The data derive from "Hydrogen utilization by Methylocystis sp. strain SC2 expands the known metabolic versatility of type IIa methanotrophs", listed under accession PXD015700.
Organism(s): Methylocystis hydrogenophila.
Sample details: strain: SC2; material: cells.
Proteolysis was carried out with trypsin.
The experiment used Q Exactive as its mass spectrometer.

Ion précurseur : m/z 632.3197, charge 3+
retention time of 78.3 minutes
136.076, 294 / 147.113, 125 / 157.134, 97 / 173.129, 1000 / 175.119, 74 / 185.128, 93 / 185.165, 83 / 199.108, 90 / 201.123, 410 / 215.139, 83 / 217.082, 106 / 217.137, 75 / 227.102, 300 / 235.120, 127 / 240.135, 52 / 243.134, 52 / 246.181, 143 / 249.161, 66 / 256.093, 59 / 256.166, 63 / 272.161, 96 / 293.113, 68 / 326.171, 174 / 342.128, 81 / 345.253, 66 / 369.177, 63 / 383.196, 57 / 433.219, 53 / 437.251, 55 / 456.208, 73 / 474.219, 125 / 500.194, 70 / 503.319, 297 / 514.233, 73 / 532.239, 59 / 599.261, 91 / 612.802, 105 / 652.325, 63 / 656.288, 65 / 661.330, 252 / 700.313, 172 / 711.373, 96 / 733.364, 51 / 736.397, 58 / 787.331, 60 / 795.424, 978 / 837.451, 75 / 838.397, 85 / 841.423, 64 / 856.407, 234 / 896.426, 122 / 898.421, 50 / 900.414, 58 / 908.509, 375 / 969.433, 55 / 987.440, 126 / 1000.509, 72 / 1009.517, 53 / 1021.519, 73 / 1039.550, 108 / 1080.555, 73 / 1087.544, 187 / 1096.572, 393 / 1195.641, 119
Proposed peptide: SIASDPEVGMIYEGTVVK (confidence 0.99)
Matched intensity: 68%; Cleavages seen: 12 of 17; Protein: Polyribonucleotide nucleotidyltransferase (pnp, A0A9W6GSX5); Protein positions: 615-632; Measured neutral mass: 1893.937 Da; Order not fixed by the main ion series: S1-I2, S4-D5, P6-E7, Y12-E13, G14-T15
Peak assignments: 147.113 y1 +K; 246.181 y2 +V; 345.253 y3 +V; 173.129 y3++; 503.319 y5 +GT; 795.424 y7 +YE; 908.509 y8 +I; 1039.550 y9 +M; 1096.572 y10 +G; 1195.641 y11 +V; 711.373 y13++ +PE; 201.123 b2 +SI; 272.161 b3 +A; 474.219 b5 +SD; 700.313 b7 +PE; 856.407 b9 +VG; 987.440 b10 +M; 215.139 y4-NH3++; 456.208 b5-H2O; 838.397 b9-H2O; 969.433 b10-H2O; 199.108 int(PE-CO); 227.102 int(PE); 293.113 int(YE); 326.171 int(PEV); 342.128 int(DPE); 514.233 int(PEVGM); 136.076 imm. Y
Probably mixed in: AIALYC(+57.02)DLVAR/2 at m/z 632.84, with 175.119 y1; 185.128 b2; 256.166 b3; 733.364 y6; 896.426 y7; 1009.517 y8; 1080.555 y9